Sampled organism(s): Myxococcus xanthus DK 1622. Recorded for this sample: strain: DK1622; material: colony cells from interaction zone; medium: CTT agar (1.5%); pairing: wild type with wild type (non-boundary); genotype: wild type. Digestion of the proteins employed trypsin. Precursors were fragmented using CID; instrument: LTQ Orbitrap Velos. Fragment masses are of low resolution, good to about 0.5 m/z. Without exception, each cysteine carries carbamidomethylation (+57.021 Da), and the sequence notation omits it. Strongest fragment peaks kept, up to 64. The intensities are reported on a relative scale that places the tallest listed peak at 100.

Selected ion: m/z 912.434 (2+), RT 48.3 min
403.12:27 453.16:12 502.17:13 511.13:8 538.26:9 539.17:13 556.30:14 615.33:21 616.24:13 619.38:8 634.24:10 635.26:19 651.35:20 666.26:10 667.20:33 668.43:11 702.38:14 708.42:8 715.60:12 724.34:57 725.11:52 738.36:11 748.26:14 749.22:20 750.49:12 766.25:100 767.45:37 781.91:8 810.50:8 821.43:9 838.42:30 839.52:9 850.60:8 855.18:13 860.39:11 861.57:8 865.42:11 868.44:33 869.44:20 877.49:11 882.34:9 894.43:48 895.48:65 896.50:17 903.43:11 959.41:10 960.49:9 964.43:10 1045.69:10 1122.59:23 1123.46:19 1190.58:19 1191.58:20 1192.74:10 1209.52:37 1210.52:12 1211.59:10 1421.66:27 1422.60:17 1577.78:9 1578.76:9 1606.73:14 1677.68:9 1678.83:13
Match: FNDTRPEVYSPDNAAK
Certainty: very strong, 99%
Formula: C79H118N22O28
Share of listed intensity explained: 34%
Cleavages seen: 10 of 15
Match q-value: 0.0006
From protein: Dienelactone hydrolase family protein (MXAN_6883, Q1CX75)
Residues: 195-210
Organism: Myxococcus xanthus
Neutral mass: 1822.853 Da
Assigned peaks: 403.12 = y4, 615.33 = y6, 634.24 = b5, 702.38 = y7, 724.34 = y13²⁺, 781.91 = y14²⁺, 860.39 = b7, 865.42 = y8, 903.43 = p-H2O²⁺, 959.41 = b8, 964.43 = y9, 1122.59 = b9, 1123.46 = b9 13C, 1190.58 = y11, 1191.58 = b10-H2O, 1192.74 = b10-H2O 13C, 1209.52 = b10, 1210.52 = b10 13C, 1421.66 = b12, 1422.60 = b12 13C, 1578.76 = a14, 1606.73 = b14, 1677.68 = b15